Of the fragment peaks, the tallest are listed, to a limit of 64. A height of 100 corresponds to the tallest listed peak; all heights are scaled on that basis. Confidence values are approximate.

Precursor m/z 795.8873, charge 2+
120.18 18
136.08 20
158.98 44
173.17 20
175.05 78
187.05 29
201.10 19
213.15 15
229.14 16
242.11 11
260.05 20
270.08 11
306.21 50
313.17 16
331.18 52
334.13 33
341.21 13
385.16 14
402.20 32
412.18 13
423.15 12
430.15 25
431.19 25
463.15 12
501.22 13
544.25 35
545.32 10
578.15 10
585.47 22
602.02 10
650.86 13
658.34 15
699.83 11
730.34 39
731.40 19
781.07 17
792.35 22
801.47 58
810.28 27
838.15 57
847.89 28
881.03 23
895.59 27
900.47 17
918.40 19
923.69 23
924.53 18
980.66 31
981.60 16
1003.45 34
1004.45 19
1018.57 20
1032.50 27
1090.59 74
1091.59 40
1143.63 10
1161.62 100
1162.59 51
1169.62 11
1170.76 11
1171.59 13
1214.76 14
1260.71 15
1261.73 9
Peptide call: ASGDVASCVAWLQQR, high
Chemical formula: C67H107N21O22S; Share of listed intensity explained: 48%; Species: Mus musculus; Neutral mass: 1589.760 Da; Residues the ladder does not order: A1-D4
Interpreted peaks: 175.05 y1 | 313.17 b4-H2O | 331.18 b4 | 402.20 a5 | 412.18 b5-H2O | 430.15 b5 | 431.19 y3 | 501.22 b6 | 544.25 y4 | 545.32 y4 13C | 730.34 y5 | 731.40 y5 13C | 801.47 y6 | 900.47 y7 | 1003.45 y8 | 1004.45 y8 13C | 1090.59 y9 | 1091.59 y9 13C | 1161.62 y10 | 1162.59 y10 13C | 1260.71 y11 | 1261.73 y11 13C

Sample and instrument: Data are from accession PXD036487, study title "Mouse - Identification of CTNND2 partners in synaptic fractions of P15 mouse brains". Species sampled: Mus musculus. Brain subcellular fractionation gave CHAPS-solubilised synaptic membranes; co-IP used anti-CTNND2 or IgG cross-linked to protein G magnetic beads; on-bead trypsin/LysC digestion; C18 StageTip desalting; LC-MS/MS on an Orbitrap Fusion. Sample conditions: strain: Swiss; material: brain synaptic membrane fraction; time: postnatal day 15. Proteolysis was carried out with trypsin. The instrument in this experiment was Orbitrap Fusion; ions were fragmented by HCD. Expect fragment mass errors of up to 0.5 m/z.